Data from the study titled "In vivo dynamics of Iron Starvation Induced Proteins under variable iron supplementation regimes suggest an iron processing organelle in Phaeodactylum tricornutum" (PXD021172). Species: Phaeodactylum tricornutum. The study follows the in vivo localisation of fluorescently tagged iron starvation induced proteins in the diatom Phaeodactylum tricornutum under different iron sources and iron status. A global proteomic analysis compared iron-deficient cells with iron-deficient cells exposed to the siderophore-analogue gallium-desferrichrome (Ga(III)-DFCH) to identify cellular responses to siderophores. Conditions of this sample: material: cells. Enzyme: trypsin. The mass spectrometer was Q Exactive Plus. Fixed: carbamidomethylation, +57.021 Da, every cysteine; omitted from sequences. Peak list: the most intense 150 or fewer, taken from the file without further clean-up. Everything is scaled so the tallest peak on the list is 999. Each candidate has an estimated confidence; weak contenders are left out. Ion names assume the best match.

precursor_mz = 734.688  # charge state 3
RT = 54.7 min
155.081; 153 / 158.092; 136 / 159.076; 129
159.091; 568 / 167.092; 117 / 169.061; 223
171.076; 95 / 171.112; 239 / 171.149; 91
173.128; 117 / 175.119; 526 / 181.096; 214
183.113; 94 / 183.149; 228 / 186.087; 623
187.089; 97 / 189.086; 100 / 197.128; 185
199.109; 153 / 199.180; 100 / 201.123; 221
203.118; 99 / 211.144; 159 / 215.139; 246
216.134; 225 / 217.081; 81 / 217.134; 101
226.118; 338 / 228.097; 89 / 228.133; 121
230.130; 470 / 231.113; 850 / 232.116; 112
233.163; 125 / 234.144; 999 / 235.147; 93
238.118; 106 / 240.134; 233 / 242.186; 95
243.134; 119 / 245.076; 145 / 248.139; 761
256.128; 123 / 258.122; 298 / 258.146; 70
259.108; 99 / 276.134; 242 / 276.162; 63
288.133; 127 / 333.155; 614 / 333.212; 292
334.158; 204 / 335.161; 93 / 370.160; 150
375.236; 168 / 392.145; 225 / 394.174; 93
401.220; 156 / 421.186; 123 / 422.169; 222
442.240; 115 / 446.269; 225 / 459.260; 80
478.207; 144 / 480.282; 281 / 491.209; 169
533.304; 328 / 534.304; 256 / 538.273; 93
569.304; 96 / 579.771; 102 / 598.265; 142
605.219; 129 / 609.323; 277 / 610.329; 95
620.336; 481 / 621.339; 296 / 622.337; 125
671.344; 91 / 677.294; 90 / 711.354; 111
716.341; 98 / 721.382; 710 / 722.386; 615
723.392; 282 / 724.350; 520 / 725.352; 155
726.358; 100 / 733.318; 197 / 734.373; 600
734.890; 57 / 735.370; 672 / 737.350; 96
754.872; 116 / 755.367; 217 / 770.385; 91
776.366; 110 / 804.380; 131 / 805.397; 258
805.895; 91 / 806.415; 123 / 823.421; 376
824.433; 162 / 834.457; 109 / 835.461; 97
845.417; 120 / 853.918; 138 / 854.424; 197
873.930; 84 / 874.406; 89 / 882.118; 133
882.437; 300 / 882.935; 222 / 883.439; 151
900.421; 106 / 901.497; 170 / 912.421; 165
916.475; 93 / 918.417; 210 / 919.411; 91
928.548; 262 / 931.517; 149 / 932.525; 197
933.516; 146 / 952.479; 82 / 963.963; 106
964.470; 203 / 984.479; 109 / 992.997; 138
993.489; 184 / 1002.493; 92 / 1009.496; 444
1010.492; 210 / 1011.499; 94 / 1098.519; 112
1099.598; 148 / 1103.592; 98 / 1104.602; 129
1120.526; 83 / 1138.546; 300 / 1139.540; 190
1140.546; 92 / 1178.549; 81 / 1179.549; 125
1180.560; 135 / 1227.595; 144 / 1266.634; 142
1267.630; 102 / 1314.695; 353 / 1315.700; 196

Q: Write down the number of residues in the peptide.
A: Length: 19 residues.

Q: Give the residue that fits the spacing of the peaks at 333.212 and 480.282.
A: Taking the difference yields 147.070, in agreement with phenylalanine (F), residue mass 147.068.

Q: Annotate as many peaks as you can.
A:
| m/z | ion |
|---|---|
| 234.144 | y2 +SK |
| 333.212 | y3 +V |
| 480.282 | y4 +F |
| 609.323 | y5 +E |
| 724.350 | y6 +D |
| 823.421 | y7 +V |
| 1009.496 | y8 +W |
| 1138.546 | y9 +E |
| 1266.634 | y10 +K |
| 754.872 | y13^2+ +GAN |
| 805.397 | y14^2+ +T |
| 853.918 | y15^2+ +P |
| 882.437 | y16^2+ +G |
| 963.963 | y17^2+ +Y |
| 276.134 | b2 +QF |
| 216.134 | y2-18 |
| 1120.526 | y9-18 |
| 258.122 | b2-18 |
| 259.108 | b2-17 |
| 421.186 | b3-18 |
| 422.169 | b3-17 |
| 478.207 | b4-18 |
| 677.294 | b6-17 |
| 918.417 | b9-18 |
| 248.139 | a2 |
| 238.118 | int. GPT-18 |
| 256.128 | int. GPT |
| 392.145 | int. DEF |
| 491.209 | int. VDEF |
| 569.304 | int. PTGANK |
| 159.091 | imm W |
| 235.147 | y2 13C |
| 610.329 | y5 13C |
| 725.352 | y6 13C |
| 726.358 | y6 13C2 |
| 805.895 | y14^2+ 13C |
| 854.424 | y15^2+ 13C |
| 882.935 | y16^2+ 13C |
| 883.439 | y16^2+ 13C2 |
| 964.470 | y17^2+ 13C |
| 1010.492 | y8 13C |
| 1011.499 | y8 13C2 |
| 1139.540 | y9 13C |
| 1140.546 | y9 13C2 |
| 1267.630 | y10 13C |

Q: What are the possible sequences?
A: QFYGPTGANKEWVDEFVSK
Confidence: secure
Probably co-isolated: ANFIKPYNDDPFVGHLATPITSSAVTR/4 at m/z 733.63, with y1 175.119, b2 186.087, b3 333.155, y3 375.236, y4 446.269, y5 533.304, y6 620.336, y7 721.382, y9 931.517, b10 1178.549